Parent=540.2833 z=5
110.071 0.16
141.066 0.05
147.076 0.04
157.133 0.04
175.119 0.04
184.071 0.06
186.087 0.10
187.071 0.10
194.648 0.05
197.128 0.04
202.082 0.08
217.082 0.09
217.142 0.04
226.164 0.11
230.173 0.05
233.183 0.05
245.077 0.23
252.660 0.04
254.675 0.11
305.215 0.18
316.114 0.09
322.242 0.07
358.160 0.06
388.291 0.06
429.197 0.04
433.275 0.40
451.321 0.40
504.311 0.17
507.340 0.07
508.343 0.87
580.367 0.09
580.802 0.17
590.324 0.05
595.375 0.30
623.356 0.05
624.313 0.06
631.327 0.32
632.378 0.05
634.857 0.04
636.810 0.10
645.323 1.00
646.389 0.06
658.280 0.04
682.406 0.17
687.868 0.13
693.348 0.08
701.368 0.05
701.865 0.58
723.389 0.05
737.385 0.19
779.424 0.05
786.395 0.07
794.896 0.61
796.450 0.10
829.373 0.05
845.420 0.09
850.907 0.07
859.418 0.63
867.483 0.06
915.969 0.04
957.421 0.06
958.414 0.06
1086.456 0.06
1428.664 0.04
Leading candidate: [+304.2071]-QAQQERDELADEIANSSGK[+304.2071]
Conf.: very strong
Chemical formula: C99[13C]14H187N29[15N]4O42; Calculated monoisotopic mass: 2696.3862 Da; Precursor error: -2.3 ppm; Intensity explained: 78%; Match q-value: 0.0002; Measured neutral mass: 2696.380 Da; Order not shown by the fragments: Q4-D7
Explained peaks:
645.323 b8 2+
508.343 y2
859.418 b12 2+
794.896 b11 2+
701.865 b9 2+
451.321 y1
433.275 b1
595.375 y3
245.077 internal DE
737.385 b10 2+
305.215 whole tag
682.406 y4
580.802 b7 2+
504.311 b2
254.675 y2 2+
226.164 y1 2+
636.810 b8-NH3 2+
796.450 y5
187.071 internal AD
186.087 internal AN
316.114 internal ADE
217.082 internal DE-CO
202.082 internal NS
693.348 b9-NH3 2+
786.395 b11-NH3 2+
850.907 b12-NH3 2+
867.483 y6
358.160 internal DEL
184.071 internal NS-H2O
779.424 y5-NH3
632.378 b3
429.197 internal DELA
915.969 b13 2+

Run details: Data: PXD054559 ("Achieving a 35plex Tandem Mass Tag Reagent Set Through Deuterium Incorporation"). Taxon: Homo sapiens. The study extends TMTpro isobaric tagging to a 35-plex set by adding deuterium-containing reporter variants, normalising non-deuterated and deuterated channels as separate sub-plexes joined by a bridge channel. The approach was applied to compare protein expression between human cell lines and to a cysteine chemoproteomics experiment for compounds binding Pin1 cysteine-113. Proteolysis was carried out with trypsin. The fragmentation method was HCD.